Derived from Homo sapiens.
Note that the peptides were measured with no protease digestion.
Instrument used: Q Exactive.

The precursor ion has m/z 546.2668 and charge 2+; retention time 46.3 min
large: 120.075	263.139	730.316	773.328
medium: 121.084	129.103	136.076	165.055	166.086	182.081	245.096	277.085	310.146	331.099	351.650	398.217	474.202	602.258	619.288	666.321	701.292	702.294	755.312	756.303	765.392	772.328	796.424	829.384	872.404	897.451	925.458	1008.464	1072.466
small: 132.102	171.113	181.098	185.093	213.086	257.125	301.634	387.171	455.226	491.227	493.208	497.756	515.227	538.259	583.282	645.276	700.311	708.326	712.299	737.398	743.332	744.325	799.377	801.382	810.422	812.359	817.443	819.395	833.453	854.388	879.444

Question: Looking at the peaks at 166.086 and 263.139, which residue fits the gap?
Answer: The match is proline (P): gap 97.053, residue mass 97.053.

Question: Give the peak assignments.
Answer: 166.086 [y1]; 263.139 [y2]; 245.096 [b2]; 474.202 [b4]; 602.258 [b5]; 730.316 [b6]; 829.384 [b7]; 181.098 [b2-CH4SO]; 538.259 [b5-CH4SO]; 666.321 [b6-CH4SO]; 712.299 [b6-H2O]; 765.392 [b7-CH4SO]; 812.359 [b7-NH3]; 455.226 [internal PTQQ]; 583.282 [internal PTQQQ]

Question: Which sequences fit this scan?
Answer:
#1 M(+15.99)PTQQQVPF | 99%

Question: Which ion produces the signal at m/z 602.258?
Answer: The m/z 602.258 peak is b5, meaning the first 5 residues (MPTQQ), charge 1+.

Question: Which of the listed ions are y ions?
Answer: y1 and y2.

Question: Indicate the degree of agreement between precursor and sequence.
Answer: The m/z calculates to 546.2631, so the error is +6.7 ppm.

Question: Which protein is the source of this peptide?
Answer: eEF1A lysine and N-terminal methyltransferase (METTL13, Q8N6R0), residues 366 to 374.